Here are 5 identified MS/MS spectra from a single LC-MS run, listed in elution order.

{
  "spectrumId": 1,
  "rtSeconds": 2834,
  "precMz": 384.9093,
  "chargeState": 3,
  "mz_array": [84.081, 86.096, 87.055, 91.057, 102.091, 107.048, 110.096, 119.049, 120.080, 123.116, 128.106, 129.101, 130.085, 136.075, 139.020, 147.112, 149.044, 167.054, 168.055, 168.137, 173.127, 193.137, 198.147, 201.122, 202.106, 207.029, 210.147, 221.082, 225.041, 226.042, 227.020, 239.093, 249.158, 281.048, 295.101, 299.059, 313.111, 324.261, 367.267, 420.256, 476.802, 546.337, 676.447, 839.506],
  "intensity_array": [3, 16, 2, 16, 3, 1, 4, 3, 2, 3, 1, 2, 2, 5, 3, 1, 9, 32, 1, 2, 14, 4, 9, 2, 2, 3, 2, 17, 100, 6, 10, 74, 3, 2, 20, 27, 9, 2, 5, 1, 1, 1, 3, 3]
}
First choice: SLLYLRLFK (90%)
Source protein: AF4/FMR2 family member 4 (AFF4, Q9UHB7)
Order taken from the database: S1-L2, L5-F8
Interpreted peaks:
84.081 → imm K-NH3
86.096 → imm L/I
120.080 → imm F
129.101 → y_1-H2O
130.085 → y_1-NH3
136.075 → imm Y
147.112 → y_1
173.127 → a_2
201.122 → b_2
420.256 → y_6^2
476.802 → y_7^2
546.337 → y_4-NH3
676.447 → y_5
839.506 → y_6

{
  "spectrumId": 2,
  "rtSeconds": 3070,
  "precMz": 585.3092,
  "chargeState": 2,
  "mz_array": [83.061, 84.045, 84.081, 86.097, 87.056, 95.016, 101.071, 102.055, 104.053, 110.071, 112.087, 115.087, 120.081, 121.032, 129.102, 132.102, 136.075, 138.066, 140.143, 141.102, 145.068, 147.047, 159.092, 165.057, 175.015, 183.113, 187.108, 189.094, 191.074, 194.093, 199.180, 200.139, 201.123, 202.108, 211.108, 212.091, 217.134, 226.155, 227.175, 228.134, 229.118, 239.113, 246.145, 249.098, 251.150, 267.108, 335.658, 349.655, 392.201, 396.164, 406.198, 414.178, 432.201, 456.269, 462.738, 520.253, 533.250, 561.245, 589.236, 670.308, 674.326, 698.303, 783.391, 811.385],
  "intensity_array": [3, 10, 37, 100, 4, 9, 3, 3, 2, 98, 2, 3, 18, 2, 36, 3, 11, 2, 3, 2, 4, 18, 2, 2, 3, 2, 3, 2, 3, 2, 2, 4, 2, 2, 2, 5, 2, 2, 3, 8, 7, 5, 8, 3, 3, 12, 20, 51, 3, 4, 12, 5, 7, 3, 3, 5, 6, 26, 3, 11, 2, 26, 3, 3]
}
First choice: HEFFHILNL (95%)
Source protein: CCR4-NOT transcription complex subunit 8 (CNOT8, Q9UFF9)
Order taken from the database: H1-E2
Interpreted peaks:
84.045 → imm E-H2O
86.097 → imm L/I
87.056 → imm N
102.055 → imm E
110.071 → imm H
120.081 → imm F
132.102 → y_1
199.180 → internal IL-CO
227.175 → internal IL
228.134 → y_2-H2O
229.118 → y_2-NH3
239.113 → a_2
246.145 → y_2
249.098 → b_2-H2O
251.150 → internal HI
267.108 → b_2
349.655 → b_5^2
396.164 → b_3-H2O
406.198 → b_6^2
414.178 → b_3
432.201 → internal FFH
462.738 → b_7^2
533.250 → a_4
561.245 → b_4
670.308 → a_5
698.303 → b_5
783.391 → a_6
811.385 → b_6

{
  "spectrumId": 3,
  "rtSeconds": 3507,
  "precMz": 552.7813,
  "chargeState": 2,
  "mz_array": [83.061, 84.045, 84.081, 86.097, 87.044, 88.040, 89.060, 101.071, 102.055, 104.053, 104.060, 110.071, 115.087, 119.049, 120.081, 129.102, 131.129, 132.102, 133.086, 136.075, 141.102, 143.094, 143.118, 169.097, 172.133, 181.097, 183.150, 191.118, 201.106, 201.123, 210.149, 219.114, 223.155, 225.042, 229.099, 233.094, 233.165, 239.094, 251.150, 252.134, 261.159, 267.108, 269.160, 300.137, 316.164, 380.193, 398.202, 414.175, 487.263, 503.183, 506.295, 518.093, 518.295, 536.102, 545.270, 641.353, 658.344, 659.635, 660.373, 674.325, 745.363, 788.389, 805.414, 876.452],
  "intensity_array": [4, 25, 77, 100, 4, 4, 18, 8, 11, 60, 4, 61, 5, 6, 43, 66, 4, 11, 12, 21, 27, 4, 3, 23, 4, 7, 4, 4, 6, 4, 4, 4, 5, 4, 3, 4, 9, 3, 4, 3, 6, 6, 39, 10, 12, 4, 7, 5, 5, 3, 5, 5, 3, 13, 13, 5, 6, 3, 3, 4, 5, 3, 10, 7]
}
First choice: MPAFIFEHI (99%)
Source protein: Syntenin-1 (SDCBP, O00560)
Order taken from the database: none
Interpreted peaks:
84.045 → imm E-H2O
86.097 → imm L/I
102.055 → imm E
104.053 → imm M
110.071 → imm H
120.081 → imm F
132.102 → y_1
141.102 → internal PA-CO
169.097 → internal PA
191.118 → internal AF-CO
201.106 → a_2
219.114 → internal AF
229.099 → b_2
233.165 → internal FI-CO
251.150 → y_2-H2O
261.159 → internal FI
267.108 → internal EH
269.160 → y_2
300.137 → b_3
316.164 → internal PAF
380.193 → y_3-H2O
398.202 → y_3
414.175 → internal FEH
487.263 → y_8^2
545.270 → y_4
658.344 → y_5
805.414 → y_6
876.452 → y_7

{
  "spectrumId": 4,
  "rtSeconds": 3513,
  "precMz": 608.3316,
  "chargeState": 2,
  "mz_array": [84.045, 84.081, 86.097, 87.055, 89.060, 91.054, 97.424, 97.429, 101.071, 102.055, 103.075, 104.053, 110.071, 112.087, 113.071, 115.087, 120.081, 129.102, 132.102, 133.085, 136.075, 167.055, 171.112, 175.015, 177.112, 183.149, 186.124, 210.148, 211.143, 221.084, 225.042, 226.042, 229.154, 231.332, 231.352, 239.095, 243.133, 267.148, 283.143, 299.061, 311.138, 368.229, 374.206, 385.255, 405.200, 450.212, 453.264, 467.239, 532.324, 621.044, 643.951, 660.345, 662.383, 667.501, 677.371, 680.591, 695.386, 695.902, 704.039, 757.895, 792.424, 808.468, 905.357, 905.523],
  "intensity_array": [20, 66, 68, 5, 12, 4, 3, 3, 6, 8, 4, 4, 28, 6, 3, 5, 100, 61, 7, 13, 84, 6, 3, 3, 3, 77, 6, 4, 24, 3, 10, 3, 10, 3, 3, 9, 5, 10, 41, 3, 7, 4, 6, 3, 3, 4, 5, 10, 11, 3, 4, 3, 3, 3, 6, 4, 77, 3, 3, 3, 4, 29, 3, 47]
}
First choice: FYPIYFRPL (99%)
Source protein: Small integral membrane protein 20 (SMIM20, Q8N5G0)
Order taken from the database: F1-Y2
Interpreted peaks:
86.097 → imm L/I
112.087 → imm R-NH3
120.081 → imm F
132.102 → y_1
136.075 → imm Y
211.143 → y_2-H2O
229.154 → y_2
283.143 → a_2
311.138 → b_2
368.229 → y_3-NH3
374.206 → internal YPI
385.255 → y_3
453.264 → y_7^2
467.239 → internal YFR
532.324 → y_4
677.371 → internal PIYFR
695.386 → y_5
808.468 → y_6
905.523 → y_7

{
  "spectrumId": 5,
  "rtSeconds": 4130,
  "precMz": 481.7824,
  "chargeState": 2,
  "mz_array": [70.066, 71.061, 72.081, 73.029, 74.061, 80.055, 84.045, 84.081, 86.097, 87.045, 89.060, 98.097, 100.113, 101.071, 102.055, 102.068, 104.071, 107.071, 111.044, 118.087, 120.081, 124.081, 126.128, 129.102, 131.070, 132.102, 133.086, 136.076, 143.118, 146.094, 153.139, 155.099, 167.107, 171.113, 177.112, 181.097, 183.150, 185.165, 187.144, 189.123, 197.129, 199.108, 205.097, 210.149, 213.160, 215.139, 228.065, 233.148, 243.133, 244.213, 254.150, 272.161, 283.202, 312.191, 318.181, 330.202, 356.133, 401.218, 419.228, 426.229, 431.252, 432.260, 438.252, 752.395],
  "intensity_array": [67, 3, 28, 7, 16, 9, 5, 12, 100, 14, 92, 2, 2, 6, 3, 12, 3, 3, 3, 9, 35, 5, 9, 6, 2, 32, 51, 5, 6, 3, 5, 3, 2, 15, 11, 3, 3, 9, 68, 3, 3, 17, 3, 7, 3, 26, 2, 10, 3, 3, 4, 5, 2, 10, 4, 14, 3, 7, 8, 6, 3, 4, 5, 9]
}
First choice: TLFGLTPTL (95%)
Source protein: Sterol regulatory element-binding protein cleavage-activating protein (SCAP, Q12770)
Order taken from the database: T1-L2, F3-G4
Interpreted peaks:
70.066 → imm P
74.061 → a_1
86.097 → imm L/I
120.081 → imm F
132.102 → y_1
143.118 → internal GL-CO
171.113 → internal GL
181.097 → internal TP-H2O
187.144 → a_2
197.129 → b_2-H2O
199.108 → internal TP
205.097 → internal FG
215.139 → b_2
233.148 → y_2
254.150 → internal GLT-H2O
272.161 → internal GLT
312.191 → y_3-H2O
318.181 → internal LFG
330.202 → y_3
401.218 → b_4-H2O
419.228 → b_4
431.252 → y_4

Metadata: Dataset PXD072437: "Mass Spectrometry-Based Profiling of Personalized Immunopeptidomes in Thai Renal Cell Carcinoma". The sample was taken from Homo sapiens. Immunopeptidomes of renal cell carcinoma tumours from 13 patients were profiled to find tumour-specific HLA class I ligands and neoantigens. Patient exome sequencing gave personalised protein databases. Peptides were identified by database search and de novo sequencing, and each tumour's peptides were fractionated and run as a fraction series. Sample details: material: kidney tumour tissue; clinical group: renal cell carcinoma; extract: HLA class I immunopeptides (W6/32 immunoprecipitation); fraction: 9. The analysis was done without digesting the sample with a protease. The peptides were measured on Q Exactive HF.